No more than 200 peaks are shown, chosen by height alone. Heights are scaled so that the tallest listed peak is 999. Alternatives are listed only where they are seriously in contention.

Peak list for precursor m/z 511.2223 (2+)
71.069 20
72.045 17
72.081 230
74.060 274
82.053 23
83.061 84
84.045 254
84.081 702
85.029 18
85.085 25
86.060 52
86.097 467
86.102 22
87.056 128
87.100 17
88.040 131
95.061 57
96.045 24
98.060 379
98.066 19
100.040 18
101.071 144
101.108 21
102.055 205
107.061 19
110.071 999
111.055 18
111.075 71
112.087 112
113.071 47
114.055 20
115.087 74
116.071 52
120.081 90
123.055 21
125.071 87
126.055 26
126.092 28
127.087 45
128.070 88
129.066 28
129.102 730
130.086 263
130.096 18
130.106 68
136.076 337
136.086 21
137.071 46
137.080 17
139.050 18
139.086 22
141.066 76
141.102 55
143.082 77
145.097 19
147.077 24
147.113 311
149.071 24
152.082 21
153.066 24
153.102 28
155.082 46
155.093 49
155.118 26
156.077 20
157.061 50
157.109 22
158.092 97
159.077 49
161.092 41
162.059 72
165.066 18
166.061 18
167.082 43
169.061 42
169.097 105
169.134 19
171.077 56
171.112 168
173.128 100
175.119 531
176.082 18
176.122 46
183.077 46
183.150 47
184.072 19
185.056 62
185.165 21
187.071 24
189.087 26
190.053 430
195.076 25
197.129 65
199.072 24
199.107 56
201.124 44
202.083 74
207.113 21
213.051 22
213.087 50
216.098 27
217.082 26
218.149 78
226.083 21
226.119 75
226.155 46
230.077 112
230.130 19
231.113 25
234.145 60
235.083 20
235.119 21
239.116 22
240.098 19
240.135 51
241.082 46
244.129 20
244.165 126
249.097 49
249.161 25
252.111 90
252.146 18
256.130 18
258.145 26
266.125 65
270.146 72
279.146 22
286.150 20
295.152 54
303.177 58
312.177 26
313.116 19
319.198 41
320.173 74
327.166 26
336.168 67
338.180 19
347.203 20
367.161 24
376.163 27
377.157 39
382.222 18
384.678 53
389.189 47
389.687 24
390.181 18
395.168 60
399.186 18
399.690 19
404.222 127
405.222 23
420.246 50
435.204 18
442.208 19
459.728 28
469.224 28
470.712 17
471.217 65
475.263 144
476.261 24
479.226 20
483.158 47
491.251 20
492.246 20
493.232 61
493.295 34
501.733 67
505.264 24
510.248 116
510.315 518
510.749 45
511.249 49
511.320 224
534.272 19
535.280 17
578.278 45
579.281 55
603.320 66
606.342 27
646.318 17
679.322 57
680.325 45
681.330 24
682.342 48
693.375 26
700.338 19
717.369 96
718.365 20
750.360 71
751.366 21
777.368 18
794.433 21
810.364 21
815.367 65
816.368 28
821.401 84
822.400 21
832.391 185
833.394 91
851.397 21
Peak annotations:
175.12	y1 +R
303.18	y2 +Q
404.22	y3 +T
475.26	y4 +A
603.32	y5 +Q
717.37	y6 +N
832.39	y7 +D
190.05	b1 +(ac)-M(ox)
157.11	y1-H2O
158.09	y1-NH3
286.15	y2-NH3
700.34	y6-NH3
815.37	y7-NH3
241.08	b2-CH4SO
162.06	a1
479.23	precursor-CH4SO++
74.06	imm T
84.05	imm Q-NH3
87.06	imm N
88.04	imm D
101.07	imm Q
112.09	imm R-NH3
176.12	y1 isotope
405.22	y3 isotope
718.37	y6 isotope
816.37	y7-NH3 isotope
833.39	y7 isotope
Best match: (ac)-M(ox)DNQATQR (0.99)
Mods: acetylation on the N-terminus and oxidation on M1; Monoisotopic mass: 1020.4295 Da; Share of listed intensity explained: 22%; Bonds covered: 7 of 7; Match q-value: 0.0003; Source protein: AMP deaminase (AMD1, P15274); Protein's organism: Saccharomyces cerevisiae; Measured neutral mass: 1020.430 Da

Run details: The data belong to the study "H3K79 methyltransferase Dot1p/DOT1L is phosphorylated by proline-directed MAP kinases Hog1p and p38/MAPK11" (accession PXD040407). Species sampled: Saccharomyces cerevisiae. Protein cleavage by trypsin. Acquisition instrument: Q Exactive HF.